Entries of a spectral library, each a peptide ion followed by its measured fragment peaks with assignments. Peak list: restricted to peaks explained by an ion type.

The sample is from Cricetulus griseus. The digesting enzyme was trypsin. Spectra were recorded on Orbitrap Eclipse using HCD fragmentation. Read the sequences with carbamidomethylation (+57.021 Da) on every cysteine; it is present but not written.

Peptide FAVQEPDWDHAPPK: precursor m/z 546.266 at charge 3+
147.113 165 y1
159.092 91 immonium W
191.118 773 a2
213.087 127 internal-PD
219.113 999 b2
228.135 417 internal-VQ
230.114 147 internal-QE-CO
240.098 109 internal-QE-H2O
244.166 239 y2
258.109 283 internal-QE
299.172 95 internal-AVQ
318.182 104 b3
341.219 816 y3
357.178 184 internal-VQE
412.257 159 y4
531.756 642 y9^2
549.316 114 y5
587.271 519 y10-H2O^2
596.276 95 y10^2
651.301 229 y11-H2O^2
651.795 660 y11-NH3^2
660.306 124 y11^2
664.342 117 y6
709.840 183 y12^2
722.291 347 internal-PDWDHA
850.424 156 y7
1062.501 851 y9
1191.543 194 y10
Posterior probability: 0.99

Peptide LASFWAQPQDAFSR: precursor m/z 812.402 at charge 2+
157.134 32 a2
159.092 109 immonium W
175.119 39 y1
185.129 75 b2
207.113 46 internal-SF-CO
235.108 34 internal-SF
254.150 78 b3-H2O
258.124 24 internal-WA
262.152 30 y2
272.161 79 b3
334.156 49 internal-FW
386.183 37 internal-WAQ
391.235 47 a4
401.219 61 b4-H2O
409.220 47 y3
419.230 24 b4
421.188 54 internal-SFW
480.257 93 y4
492.225 67 internal-ASFW
587.298 31 b5-H2O
595.284 38 y5
658.336 28 b6-H2O
676.347 63 b6
804.404 50 b7
820.396 999 y7
930.445 42 y8-H2O
931.430 103 y8-NH3
948.455 272 y8
1002.465 40 y9-NH3
1019.492 560 y9
1205.571 305 y10
1352.640 38 y11
1439.670 44 y12
Posterior probability: 0.99